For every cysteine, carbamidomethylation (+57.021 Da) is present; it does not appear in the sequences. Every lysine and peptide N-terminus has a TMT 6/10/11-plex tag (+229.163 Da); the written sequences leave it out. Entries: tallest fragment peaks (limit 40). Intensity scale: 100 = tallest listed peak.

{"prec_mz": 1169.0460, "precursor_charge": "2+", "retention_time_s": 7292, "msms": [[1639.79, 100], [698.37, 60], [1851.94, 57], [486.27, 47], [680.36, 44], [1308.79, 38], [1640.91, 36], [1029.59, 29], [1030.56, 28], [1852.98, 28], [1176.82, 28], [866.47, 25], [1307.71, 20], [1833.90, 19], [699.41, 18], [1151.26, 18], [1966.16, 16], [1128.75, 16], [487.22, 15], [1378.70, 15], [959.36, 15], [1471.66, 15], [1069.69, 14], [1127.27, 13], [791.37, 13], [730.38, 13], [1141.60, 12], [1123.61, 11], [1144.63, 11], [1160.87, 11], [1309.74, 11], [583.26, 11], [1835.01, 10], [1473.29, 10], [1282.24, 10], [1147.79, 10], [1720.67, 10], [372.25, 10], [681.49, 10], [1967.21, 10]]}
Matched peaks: y6 680.36, y8 +GE 866.47, y9 +Y 1029.59, y10 +F 1176.82, y11 +M 1307.71, y12 +A 1378.70, y14 +TC 1639.79, y16 +PD 1851.94, y17 +N 1966.16, b2 +AA 372.25, b3 +N 486.27, b4 +P 583.26, b5 +D 698.37, b7 +TC 959.36, b10 +AMF 1308.79, b11 +Y 1471.66, y7-18 791.37, y16-18 1833.90, b9-17 1144.63, b3 isotope 487.22, b5 isotope 699.41, b10 isotope 1309.74, y14 isotope 1640.91, y16-18 isotope 1835.01, y16 isotope 1852.98, y17 isotope 1967.21
Interpretation: AANPDTCAMFYGEGSFLTR (prob. 99%)
Mods: only the fixed ones
Chemical formula: C99[13C]4H154N25[15N]O32S2
Monoisotopic mass: 2336.0768 Da
Intensity explained: 79%
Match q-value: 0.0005
Protein match: Nuclear transport factor 2 (PAPYR_1340, A0ABQ8UTJ8)
Stretches of unproven order: A1-A2, T6-C7, G12-E13, G14-R19

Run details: The sample comes from Paratrimastix pyriformis. Conditions of this sample: material: cells; tmt channels: differential centrifugation subcellular fractions (LOPIT). The proteins had been digested by trypsin. Which instrument and fragmentation? Orbitrap Fusion and CID. Fragments were measured at unit resolution, so match them within 0.5 m/z.